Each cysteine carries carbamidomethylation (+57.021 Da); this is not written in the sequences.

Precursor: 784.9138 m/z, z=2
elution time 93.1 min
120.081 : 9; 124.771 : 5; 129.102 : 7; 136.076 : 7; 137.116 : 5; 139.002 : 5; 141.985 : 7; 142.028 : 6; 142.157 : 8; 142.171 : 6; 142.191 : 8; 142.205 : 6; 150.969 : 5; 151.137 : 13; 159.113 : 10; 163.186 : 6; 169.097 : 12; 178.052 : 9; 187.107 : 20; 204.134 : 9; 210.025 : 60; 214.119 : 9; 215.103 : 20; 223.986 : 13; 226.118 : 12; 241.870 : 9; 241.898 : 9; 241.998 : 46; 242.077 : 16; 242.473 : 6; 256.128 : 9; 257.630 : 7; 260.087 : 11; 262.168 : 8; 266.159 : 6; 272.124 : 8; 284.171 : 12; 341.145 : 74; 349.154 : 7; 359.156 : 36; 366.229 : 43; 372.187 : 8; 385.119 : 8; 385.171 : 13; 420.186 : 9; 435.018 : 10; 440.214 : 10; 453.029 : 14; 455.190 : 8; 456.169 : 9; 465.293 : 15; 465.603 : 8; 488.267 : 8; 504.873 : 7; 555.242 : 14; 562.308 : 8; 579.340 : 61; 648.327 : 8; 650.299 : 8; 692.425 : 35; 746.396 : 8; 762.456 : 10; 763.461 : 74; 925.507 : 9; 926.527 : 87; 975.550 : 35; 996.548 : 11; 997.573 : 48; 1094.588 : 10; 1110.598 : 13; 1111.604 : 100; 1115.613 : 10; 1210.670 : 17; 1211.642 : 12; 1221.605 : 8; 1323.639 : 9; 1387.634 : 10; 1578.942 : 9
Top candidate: VDGSVNAYAINVSQK(+4.03)
Probability: 0.99
Alternatives: none close
Elemental formula: C67H105[2H]4N19O24 | Theoretical neutral mass: 1567.8144 Da | Error: -0.9 ppm | Matched intensity: 54% | Backbone bonds with an ion: 11 of 14 | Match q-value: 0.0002 | Neutral mass: 1567.813 Da
Matched peaks:
y1: 151.137
y3: 366.229
y4: 465.293
y5: 579.340
y6: 692.425
y7: 763.461
y8: 926.527
y10: 1111.604
y11: 1210.670
b2: 215.103
b3: 272.124
b4: 359.156
y2-NH3: 262.168
y5-NH3: 562.308
y10-NH3: 1094.588
b4-H2O: 341.145
b5-H2O: 440.214
b6-NH3: 555.242
a2: 187.107
internal VN: 214.119
internal DGS-H2O: 242.077
internal DGS: 260.087
internal SVNA: 372.187
internal NAYA: 420.186
Imm-Y: 136.076

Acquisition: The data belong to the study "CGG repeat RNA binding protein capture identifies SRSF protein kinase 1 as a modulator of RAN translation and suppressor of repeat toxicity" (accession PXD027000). Sample source (organism): Homo sapiens. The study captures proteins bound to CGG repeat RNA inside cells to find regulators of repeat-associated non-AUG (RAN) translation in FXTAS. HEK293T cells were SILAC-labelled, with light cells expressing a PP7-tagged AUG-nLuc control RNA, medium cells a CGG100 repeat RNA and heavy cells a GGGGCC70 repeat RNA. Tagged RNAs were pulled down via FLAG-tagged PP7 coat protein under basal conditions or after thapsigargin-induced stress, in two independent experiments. Recorded for this sample: strain: HEK293T; material: cells; extract: FLAG pull-down of PP7-tagged RNA. For digestion, trypsin was used. Fragmentation was carried out by HCD, with Orbitrap Fusion as the instrument.